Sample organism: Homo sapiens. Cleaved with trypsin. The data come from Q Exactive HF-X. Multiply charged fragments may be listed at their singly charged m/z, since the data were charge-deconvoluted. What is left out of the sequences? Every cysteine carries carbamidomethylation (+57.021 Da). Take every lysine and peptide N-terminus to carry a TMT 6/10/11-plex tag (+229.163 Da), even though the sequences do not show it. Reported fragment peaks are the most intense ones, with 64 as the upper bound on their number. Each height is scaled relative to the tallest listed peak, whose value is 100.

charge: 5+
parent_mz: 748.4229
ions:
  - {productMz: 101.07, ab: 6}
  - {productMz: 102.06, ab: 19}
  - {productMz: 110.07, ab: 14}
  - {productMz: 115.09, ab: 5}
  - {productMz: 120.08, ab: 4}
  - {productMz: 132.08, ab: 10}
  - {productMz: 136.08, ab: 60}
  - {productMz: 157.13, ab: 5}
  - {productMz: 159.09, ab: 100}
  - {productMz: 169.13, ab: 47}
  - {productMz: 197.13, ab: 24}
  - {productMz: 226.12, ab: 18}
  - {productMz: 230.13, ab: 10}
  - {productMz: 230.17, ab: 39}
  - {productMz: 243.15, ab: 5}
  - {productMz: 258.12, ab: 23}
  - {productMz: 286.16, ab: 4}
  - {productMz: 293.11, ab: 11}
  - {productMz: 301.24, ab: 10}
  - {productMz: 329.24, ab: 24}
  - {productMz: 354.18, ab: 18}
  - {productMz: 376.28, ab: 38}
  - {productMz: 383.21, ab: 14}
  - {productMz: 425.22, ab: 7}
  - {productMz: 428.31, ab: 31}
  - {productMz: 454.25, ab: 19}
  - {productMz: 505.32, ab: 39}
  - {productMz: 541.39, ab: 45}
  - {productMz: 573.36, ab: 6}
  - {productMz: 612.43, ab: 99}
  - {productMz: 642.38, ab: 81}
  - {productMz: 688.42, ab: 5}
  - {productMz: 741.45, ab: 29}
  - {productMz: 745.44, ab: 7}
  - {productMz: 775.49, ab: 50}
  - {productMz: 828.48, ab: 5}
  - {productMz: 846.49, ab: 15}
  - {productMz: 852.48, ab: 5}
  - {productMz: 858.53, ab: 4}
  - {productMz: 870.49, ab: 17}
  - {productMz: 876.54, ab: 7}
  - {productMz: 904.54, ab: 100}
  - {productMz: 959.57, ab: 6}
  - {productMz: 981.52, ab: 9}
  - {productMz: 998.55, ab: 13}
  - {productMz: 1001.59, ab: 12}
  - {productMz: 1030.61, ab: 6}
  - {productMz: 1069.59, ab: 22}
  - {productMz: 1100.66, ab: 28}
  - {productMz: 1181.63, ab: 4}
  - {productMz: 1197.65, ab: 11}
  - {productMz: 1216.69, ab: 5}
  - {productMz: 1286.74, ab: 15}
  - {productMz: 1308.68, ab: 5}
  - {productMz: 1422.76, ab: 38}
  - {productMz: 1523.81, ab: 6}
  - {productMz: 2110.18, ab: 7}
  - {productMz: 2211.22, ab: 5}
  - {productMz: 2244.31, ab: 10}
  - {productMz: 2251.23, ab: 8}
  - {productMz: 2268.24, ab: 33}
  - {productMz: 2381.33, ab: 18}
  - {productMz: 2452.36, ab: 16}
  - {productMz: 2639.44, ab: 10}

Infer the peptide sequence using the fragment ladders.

With a charge of 5+, the precursor at m/z 748.4229 amounts to 3737.078 Da as a neutral molecule.

y ions, from the C-terminus, starting at water plus a proton (19.018):
y1 376.28: +357.26 = K(+229.16)
y2 505.32: +129.04 = E
y3 642.38: +137.06 = H
y4 741.45: +99.07 = V
y5 870.49: +129.04 = E
y6 998.55: +128.06 = Q
y7 1069.59: +71.04 = A
y8 1197.65: +128.06 = Q
y10 1422.76: +225.11 = perhaps P + Q (order unknown)
y11 1523.81: +101.05 = T
y(n) 2110.18: +586.37 = a gap, left open
y(n) 2211.22: +101.04 = T
y(n) 2268.24: +57.02 = G
y(n) 2381.33: +113.09 = L/I
y(n) 2452.36: +71.03 = A
From: last y ion; to: whole peptide (MH+); difference: 1285.73 = a gap, left open

b-ion series, N-terminus onward, starting at 1.007 (a proton):
b1 329.24: +328.23 = V with the terminal +229.16
b2 428.31: +99.07 = V
b3 541.39: +113.08 = L/I
b4 612.43: +71.04 = A
b5 775.49: +163.06 = Y
b6 904.54: +129.05 = E
b7 1001.59: +97.05 = P
b8 1100.66: +99.07 = V
b9 1286.74: +186.08 = W

Together the steps give VVLAYEPVWALGT[gap 586.37]T[gap 225.11]QAQEVHEK, with each open stretch written as its mass. Leu and Ile weigh the same, so both are written L.

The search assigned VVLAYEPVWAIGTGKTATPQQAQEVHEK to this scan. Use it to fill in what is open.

586.37 Da is GK[TMT6plex]TA, whose residues add up to 586.364.
225.11 Da is PQ, whose residues add up to 225.111.
The whole peptide comes to 3737.076 Da, against 3737.078 measured.

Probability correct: 0.99
Fragment annotation: immonium Q (101.07) | immonium E (102.06) | immonium H (110.07) | immonium Y (136.08) | immonium W (159.09) | int PV-CO (169.13) | int PV (197.13) | int PQ (226.12) | int WA-CO (230.13) | cleaved tag (230.17) | int WA (258.12) | int VW (286.16) | int YE (293.11) | a1+ (301.24) | b1+ (329.24) | int PQQ (354.18) | y1+ (376.28) | int PVW (383.21) | int PQQA (425.22) | b2+ (428.31) | int PVWA (454.25) | y2+ (505.32) | b3+ (541.39) | int GTGK (573.36) | b4+ (612.43) | y3+ (642.38) | y4+ (741.45) | b5+ (775.49) | y5-H2O+ (852.48) | y5+ (870.49) | a6+ (876.54) | b6+ (904.54) | y6-NH3+ (981.52) | y6+ (998.55) | b7+ (1001.59) | y7+ (1069.59) | b8+ (1100.66) | y8+ (1197.65) | b9+ (1286.74) | y9-NH3+ (1308.68) | y10+ (1422.76) | y11+ (1523.81) | y15+ (2110.18) | y16+ (2211.22) | y17-NH3+ (2251.23) | y17+ (2268.24) | y18+ (2381.33) | y19+ (2452.36)